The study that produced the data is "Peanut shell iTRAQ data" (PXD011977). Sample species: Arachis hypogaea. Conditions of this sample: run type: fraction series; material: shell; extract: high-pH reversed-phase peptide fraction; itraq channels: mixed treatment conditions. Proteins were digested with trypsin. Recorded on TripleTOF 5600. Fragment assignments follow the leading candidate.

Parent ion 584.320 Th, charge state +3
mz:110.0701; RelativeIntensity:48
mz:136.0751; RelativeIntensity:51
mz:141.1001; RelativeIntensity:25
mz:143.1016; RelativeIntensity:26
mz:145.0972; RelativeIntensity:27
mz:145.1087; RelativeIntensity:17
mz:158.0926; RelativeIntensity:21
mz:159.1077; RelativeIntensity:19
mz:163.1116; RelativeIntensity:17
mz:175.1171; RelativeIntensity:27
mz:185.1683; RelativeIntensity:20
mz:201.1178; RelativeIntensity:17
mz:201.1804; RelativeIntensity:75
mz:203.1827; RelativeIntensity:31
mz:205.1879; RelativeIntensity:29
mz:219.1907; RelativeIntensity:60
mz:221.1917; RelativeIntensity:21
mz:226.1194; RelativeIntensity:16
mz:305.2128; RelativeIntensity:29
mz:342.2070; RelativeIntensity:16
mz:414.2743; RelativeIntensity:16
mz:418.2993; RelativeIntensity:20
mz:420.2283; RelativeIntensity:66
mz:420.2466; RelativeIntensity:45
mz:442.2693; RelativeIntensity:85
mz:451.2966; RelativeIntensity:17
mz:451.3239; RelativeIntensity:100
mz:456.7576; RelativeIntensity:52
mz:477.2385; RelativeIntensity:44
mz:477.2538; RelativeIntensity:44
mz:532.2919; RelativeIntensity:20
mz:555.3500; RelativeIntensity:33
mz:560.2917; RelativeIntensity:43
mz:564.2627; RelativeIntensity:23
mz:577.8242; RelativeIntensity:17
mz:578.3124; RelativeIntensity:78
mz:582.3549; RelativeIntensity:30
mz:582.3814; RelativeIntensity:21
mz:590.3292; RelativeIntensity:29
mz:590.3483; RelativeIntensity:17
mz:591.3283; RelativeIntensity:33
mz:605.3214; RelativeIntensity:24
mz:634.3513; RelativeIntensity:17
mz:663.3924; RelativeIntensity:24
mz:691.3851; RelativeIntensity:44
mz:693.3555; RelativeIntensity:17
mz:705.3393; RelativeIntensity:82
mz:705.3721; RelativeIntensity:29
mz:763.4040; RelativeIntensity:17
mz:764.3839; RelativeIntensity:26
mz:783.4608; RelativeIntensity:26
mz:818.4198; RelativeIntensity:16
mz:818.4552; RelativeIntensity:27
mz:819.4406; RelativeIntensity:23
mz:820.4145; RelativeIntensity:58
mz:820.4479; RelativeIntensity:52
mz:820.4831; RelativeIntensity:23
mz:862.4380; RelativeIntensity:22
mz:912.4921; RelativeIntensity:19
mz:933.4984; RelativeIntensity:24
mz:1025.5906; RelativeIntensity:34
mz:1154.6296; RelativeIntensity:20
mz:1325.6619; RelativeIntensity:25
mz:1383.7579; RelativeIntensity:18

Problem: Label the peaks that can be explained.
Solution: {"158.09": "y1-NH3", "175.12": "y1", "305.21": "intact tag", "420.23": "y4", "420.25": "b1", "477.24": "y5", "477.25": "b2", "560.29": "b3-H2O", "578.31": "b3", "590.33": "y6", "691.39": "b4", "705.34": "y7", "820.45": "b5"}

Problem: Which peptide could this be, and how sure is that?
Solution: [iTRAQ8plex]-DGTIEIIDIGSGTR, probability 99%

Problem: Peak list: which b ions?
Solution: b1, b2, b3, b4 and b5.